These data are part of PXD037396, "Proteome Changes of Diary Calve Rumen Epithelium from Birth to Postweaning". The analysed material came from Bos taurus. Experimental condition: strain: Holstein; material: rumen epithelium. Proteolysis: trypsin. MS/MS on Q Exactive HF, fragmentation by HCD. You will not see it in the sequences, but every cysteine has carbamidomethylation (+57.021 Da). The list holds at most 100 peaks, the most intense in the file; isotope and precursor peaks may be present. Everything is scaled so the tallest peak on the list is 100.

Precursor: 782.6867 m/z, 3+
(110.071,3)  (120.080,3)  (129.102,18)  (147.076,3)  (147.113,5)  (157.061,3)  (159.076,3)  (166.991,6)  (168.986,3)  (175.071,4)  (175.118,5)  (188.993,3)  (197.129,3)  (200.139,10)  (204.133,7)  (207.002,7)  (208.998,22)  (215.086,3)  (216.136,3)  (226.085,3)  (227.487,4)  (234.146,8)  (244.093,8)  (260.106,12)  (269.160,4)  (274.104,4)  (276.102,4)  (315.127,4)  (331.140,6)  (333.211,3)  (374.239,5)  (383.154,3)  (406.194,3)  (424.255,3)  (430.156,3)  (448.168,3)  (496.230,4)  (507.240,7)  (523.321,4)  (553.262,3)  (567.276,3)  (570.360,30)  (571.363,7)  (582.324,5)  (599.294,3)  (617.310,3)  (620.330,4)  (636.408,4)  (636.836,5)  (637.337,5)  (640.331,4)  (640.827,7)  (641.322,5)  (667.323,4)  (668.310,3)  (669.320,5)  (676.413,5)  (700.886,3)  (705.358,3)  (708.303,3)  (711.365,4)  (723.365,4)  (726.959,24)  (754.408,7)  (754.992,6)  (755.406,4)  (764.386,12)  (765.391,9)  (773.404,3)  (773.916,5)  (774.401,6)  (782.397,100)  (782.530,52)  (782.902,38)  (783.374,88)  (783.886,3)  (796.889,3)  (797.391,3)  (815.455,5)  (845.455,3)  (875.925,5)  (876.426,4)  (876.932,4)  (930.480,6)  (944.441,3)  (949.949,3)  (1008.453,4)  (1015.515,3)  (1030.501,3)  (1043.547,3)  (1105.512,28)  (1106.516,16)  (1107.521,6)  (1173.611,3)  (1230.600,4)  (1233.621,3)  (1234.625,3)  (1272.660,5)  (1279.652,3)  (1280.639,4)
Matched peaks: 110.071 (Imm-H), 120.080 (Imm-F), 129.102 (y1-H2O), 147.076 (a2), 147.113 (y1), 157.061 (b2-H2O), 175.071 (b2), 216.136 (y2-H2O), 234.146 (y2), 244.093 (b3-H2O), 315.127 (b4-H2O), 333.211 (y3), 430.156 (b5-H2O), 448.168 (b5), 723.365 (y14++), 773.404 (y8-H2O), 774.401 (y8-NH3), 796.889 (y15++), 797.391 (y15++ isotope), 875.925 (y17++), 876.426 (y17++ isotope), 876.932 (y17++ 2nd isotope), 1015.515 (y10), 1230.600 (y12)
Ranking:
1. SSSADFGTFNTSQSHQTASAVSK as its M+1 isotope - 0.45
2. SSSADFGTFN[Deamidated]TSQSHQTASAVSK - 0.20
3. other - 0.35
The 1 Da shift has two readings: isotope or deamidation.
Observed mass: 2345.038 Da (M+1 peak)